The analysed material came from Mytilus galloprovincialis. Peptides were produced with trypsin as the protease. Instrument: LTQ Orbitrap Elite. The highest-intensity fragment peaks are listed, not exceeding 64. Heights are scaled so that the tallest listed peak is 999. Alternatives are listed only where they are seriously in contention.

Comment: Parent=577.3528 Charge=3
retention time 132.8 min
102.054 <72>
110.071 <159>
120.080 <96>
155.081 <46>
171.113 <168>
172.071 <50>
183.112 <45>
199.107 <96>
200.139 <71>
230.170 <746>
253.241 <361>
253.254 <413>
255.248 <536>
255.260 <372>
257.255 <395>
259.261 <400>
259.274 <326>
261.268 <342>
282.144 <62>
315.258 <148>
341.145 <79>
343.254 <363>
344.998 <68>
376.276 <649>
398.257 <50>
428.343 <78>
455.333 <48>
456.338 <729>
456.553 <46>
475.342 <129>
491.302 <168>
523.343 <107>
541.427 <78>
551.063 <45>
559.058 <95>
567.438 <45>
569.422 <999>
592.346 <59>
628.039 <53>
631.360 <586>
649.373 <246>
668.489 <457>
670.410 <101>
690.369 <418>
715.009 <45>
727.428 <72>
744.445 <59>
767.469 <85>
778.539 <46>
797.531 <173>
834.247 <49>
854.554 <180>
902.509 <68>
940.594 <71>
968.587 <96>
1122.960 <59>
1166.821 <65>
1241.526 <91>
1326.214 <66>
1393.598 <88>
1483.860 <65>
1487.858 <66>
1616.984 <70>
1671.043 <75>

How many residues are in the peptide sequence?
The peptide has 12 residues.

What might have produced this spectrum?
* [+229.1629]-IIIVEGNIGTDK[+229.1629] (0.99)

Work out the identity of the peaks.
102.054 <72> immonium E
110.071 <159> ?
120.080 <96> ?
155.081 <46> ?
171.113 <168> int IG
172.071 <50> int GN
183.112 <45> ?
199.107 <96> ?
200.139 <71> ?
230.170 <746> tag ion
253.241 <361> ?
253.254 <413> ?
255.248 <536> ?
255.260 <372> ?
257.255 <395> ?
259.261 <400> ?
259.274 <326> ?
261.268 <342> ?
282.144 <62> ?
315.258 <148> a1
341.145 <79> ?
343.254 <363> b1
344.998 <68> ?
376.276 <649> y1
398.257 <50> ?
428.343 <78> a2
455.333 <48> ?
456.338 <729> b2
456.553 <46> ?
475.342 <129> ?
491.302 <168> y2
523.343 <107> ?
541.427 <78> a3
551.063 <45> ?
559.058 <95> ?
567.438 <45> ?
569.422 <999> b3
592.346 <59> y3
628.039 <53> ?
631.360 <586> y4-H2O
649.373 <246> y4
668.489 <457> b4
670.410 <101> ?
690.369 <418> ?
715.009 <45> ?
727.428 <72> ?
744.445 <59> y5-H2O
767.469 <85> ?
778.539 <46> ?
797.531 <173> b5
834.247 <49> ?
854.554 <180> b6
902.509 <68> ?
940.594 <71> ?
968.587 <96> b7
1122.960 <59> ?
1166.821 <65> ?
1241.526 <91> ?
1326.214 <66> ?
1393.598 <88> ?
1483.860 <65> ?
1487.858 <66> ?
1616.984 <70> ?
1671.043 <75> ?

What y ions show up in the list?
y1, y2, y3 and y4.

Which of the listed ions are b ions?
b1, b2, b3, b4, b5, b6 and b7.

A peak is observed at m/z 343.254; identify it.
The peak at m/z 343.254 belongs to b1, i.e. the first residue (I), charge 1+.

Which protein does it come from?
NADH dehydrogenase (Ubiquinone) 1 alpha subcomplex subunit 10 (MGAL_10B001464, A0A8B6EMD6), residues 82 to 93.